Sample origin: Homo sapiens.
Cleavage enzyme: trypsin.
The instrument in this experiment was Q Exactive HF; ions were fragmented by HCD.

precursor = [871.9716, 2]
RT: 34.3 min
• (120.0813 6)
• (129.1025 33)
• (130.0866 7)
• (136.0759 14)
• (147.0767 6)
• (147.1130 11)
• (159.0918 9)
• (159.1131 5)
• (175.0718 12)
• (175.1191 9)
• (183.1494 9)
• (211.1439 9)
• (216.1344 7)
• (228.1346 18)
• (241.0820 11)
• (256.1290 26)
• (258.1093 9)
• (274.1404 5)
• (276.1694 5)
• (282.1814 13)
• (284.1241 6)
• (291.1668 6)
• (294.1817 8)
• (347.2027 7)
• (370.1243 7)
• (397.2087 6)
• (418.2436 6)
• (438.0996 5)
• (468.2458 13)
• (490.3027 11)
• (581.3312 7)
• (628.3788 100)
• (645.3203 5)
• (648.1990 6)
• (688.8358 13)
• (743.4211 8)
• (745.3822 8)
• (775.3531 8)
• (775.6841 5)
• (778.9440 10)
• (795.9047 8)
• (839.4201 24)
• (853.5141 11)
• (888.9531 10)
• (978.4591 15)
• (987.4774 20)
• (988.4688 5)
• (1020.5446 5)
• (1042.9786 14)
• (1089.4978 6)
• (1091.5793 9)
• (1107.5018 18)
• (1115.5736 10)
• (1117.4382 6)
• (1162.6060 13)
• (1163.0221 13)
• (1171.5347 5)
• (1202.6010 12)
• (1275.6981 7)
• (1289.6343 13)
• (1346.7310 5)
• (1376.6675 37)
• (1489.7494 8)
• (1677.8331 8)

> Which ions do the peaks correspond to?
120.08 = Imm-F, 129.10 = y1-H2O, 130.09 = y1-NH3, 147.11 = y1, 256.13 = a3, 276.17 = y2-H2O, 282.18 = int PLA, 284.12 = b3, 294.18 = y2, 397.21 = b4, 468.25 = b5, 490.30 = y4, 581.33 = b6, 745.38 = y7-H2O, 778.94 = y15^2, 1020.54 = y9, 1091.58 = y10, 1162.61 = y11, 1275.70 = y12, 1346.73 = y13

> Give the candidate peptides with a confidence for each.
ADPLALAAEKDGTPVFK
Certainty: 99%

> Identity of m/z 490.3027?
Ion y4 is the peak at m/z 490.3027: the last 4 residues (PVFK), charge 1+.